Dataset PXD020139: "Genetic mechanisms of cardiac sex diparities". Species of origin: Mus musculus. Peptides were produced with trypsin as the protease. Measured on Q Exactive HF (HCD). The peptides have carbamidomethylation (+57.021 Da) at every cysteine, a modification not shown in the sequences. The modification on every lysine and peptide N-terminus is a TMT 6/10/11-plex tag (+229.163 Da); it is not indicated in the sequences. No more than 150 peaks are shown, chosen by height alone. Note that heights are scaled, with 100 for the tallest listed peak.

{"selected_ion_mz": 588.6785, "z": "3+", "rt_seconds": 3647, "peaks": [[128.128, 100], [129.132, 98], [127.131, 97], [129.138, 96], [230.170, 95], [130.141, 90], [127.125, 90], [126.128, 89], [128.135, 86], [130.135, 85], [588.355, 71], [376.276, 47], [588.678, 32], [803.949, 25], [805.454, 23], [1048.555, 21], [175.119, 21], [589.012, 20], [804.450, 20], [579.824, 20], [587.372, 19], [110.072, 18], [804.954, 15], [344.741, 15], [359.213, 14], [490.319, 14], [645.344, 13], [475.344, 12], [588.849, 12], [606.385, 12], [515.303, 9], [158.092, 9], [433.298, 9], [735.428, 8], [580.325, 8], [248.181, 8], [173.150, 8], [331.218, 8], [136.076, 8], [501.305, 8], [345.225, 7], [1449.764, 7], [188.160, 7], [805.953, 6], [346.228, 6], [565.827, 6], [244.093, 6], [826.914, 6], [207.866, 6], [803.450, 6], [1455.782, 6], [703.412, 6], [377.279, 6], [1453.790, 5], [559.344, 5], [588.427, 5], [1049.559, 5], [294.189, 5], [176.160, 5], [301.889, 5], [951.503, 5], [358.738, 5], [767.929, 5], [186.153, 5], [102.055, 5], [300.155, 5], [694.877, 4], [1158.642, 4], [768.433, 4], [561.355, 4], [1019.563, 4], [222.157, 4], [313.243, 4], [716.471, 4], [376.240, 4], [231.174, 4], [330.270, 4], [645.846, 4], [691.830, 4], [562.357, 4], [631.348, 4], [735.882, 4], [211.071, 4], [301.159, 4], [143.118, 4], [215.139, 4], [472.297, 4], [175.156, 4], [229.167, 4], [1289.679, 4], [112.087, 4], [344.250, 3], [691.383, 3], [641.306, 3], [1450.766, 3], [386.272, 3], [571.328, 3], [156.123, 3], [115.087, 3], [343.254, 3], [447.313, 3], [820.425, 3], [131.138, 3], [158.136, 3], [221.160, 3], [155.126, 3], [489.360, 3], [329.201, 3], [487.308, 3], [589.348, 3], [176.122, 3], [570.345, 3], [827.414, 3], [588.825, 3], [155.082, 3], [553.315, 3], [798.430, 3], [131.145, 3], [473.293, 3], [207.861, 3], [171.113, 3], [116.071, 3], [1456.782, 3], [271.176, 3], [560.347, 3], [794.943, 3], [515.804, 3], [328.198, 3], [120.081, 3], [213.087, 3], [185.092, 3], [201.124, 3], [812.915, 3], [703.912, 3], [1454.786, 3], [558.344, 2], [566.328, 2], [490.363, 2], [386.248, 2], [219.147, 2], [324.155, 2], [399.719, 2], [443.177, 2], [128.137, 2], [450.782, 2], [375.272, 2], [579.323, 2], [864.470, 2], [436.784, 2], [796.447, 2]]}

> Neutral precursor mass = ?
With 1.00728 as the proton mass, (m/z − 1.00728) × 3 = 1763.014 Da.

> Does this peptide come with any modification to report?
No, nothing to report.

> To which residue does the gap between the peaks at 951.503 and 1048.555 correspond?
For a gap of 97.052, the match is proline (P), with residue mass 97.053.

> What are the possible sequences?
{"EKPSEEMVK": 0.99}

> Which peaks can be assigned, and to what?
376.276 -> y1 | 475.344 -> y2 | 606.385 -> y3 | 735.428 -> y4 | 864.470 -> y5 | 951.503 -> y6 | 1048.555 -> y7 | 703.412 -> y8++ | 359.213 -> b1 | 716.471 -> b2 | 358.738 -> b2++ | 450.782 -> b4++ | 515.303 -> b5++ | 1158.642 -> b6 | 579.824 -> b6++ | 1289.679 -> b7 | 645.344 -> b7++ | 694.877 -> b8++ | 331.218 -> a1 | 588.678 -> prec+++ | 443.177 -> PSEE internal | 102.055 -> Imm-E | 230.170 -> intact tag | 126.128 -> tag reporter | 127.125 -> tag reporter | 127.131 -> tag reporter | 128.128 -> tag reporter | 128.135 -> tag reporter | 128.137 -> tag reporter | 129.132 -> tag reporter | 129.138 -> tag reporter | 130.135 -> tag reporter | 130.141 -> tag reporter | 131.138 -> tag reporter | 131.145 -> tag reporter | 231.174 -> intact tag M+1 | 377.279 -> y1 M+1 | 515.804 -> b5++ M+1 | 580.325 -> b6++ M+1 | 589.012 -> prec+++ M+1 | 589.348 -> prec+++ M+2 | 645.846 -> b7++ M+1 | 703.912 -> y8++ M+1 | 1049.559 -> y7 M+1

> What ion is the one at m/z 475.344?
The ion at m/z 475.344 is y2, corresponding to the last 2 residues (VK), charge 1+.

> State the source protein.
Integrator complex subunit 3 (Ints3, Q7TPD0), residues 849 to 857.

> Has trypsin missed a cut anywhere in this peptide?
Missed cleavages: none.